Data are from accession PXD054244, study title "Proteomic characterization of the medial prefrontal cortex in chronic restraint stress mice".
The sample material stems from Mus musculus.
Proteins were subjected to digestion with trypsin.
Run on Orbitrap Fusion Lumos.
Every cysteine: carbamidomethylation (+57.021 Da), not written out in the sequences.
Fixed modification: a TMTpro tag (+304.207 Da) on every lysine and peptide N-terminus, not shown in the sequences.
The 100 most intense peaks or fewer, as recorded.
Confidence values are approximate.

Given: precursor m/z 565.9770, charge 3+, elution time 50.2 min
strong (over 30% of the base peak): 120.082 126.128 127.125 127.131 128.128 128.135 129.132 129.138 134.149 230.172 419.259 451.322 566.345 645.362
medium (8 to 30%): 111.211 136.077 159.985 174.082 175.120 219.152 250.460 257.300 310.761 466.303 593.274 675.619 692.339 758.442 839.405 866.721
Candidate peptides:
1) NPEIVFVADMTR 99%
Modified residues: only the fixed ones
Formula: C69[13C]7H123N17[15N]2O22S
Theoretical neutral mass: 1694.8986 Da
Bond coverage: 7 of 11
Neutral mass: 1694.909 Da
Peak labels: 120.082 imm. F; 126.128 reporter; 127.125 reporter; 127.131 reporter; 128.128 reporter; 128.135 reporter; 129.132 reporter; 129.138 reporter; 134.149 reporter; 175.120 y1; 419.259 b1; 593.274 y5; 645.362 b3; 692.339 y6; 758.442 b4; 839.405 y7